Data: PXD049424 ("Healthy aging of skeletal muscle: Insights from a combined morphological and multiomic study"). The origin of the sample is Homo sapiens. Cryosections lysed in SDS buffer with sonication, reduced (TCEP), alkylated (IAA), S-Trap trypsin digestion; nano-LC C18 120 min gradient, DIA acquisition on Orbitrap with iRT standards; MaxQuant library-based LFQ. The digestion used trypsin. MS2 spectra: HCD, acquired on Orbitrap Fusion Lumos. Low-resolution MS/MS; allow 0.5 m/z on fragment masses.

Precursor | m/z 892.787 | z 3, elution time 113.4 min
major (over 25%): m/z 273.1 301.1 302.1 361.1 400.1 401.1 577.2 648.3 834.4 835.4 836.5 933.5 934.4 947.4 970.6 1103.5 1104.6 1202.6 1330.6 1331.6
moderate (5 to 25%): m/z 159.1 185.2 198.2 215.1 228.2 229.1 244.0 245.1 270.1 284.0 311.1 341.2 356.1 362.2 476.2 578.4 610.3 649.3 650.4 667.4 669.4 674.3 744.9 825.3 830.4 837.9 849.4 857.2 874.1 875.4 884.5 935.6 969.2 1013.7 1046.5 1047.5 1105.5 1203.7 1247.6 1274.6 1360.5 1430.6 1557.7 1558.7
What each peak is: 361.1 (y2 +WR), 476.2 (y3 +D), 577.2 (y4 +T), 648.3 (y5 +A), 834.4 (y6 +W), 1046.5 (y8 +LV), 1103.5 (y9 +G), 1202.6 (y10 +V), 1330.6 (y12 +GA), 1557.7 (y15 +GAV), 301.1 (b2 +NW), 400.1 (b3 +V), 669.4 (b6 +PTA), 1247.6 (b11), 674.3 (b12^2 +V), 284.0 (b2-NH3), 273.1 (a2), 933.5 (y7 or b8), 159.1 (imm W), 362.2 (y2+i), 401.1 (b3+i), 835.4 (y6+i), 1104.6 (y9+i), 1203.7 (y10+i), 1331.6 (y12+i)
Suggested sequence: NWVPTAYTWGAVGAVGLVWATDWR
Estimated probability: 99%
PTMs: none; Formula: C128H178N32O32; Calculated mass: 2675.3285 Da; Explained intensity: 57%; Bonds covered: 14 of 23; Organism: Homo sapiens; Neutral mass: 2675.339 Da